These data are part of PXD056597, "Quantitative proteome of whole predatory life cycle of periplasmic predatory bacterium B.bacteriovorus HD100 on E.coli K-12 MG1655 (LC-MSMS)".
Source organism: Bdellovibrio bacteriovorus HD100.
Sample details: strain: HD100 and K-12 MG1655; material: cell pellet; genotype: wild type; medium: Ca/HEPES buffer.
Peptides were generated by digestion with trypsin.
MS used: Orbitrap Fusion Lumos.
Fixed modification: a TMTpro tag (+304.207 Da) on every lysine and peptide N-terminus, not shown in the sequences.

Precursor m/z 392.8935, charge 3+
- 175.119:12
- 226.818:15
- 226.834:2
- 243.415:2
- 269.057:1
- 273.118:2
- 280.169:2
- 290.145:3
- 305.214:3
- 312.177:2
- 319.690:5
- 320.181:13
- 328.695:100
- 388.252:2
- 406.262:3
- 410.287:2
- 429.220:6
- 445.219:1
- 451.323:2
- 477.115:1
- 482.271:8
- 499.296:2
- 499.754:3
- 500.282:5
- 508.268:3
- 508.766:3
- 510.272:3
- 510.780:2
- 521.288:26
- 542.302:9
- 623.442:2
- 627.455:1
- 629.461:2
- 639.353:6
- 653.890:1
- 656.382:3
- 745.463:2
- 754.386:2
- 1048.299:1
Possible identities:
- TDPIRDR: 0.98
Elemental formula: C43[13C]7H86N14[15N]2O16
Precursor error: +0.3 ppm
Intensity explained: 77%
Backbone bonds with an ion: 5 of 6
Protein match: Anthranilate synthase component II (Bd0234, Q6MR65)
Species: Bdellovibrio bacteriovorus
Residues the ladder does not order: I4-R5
Assignments:
mz,ion
175.119,y1 +R
290.145,y2 +D
280.169,y4^2 +IR
656.382,y5 +P
328.695,y5^2
406.262,b1 +T
521.288,b2 +D
273.118,y2-NH3
429.220,y3-NH3
542.302,y4-NH3
639.353,y5-NH3
319.690,y5-H2O^2
320.181,y5-NH3^2
754.386,y6-NH3
482.271,DPIR internal
305.214,cleaved tag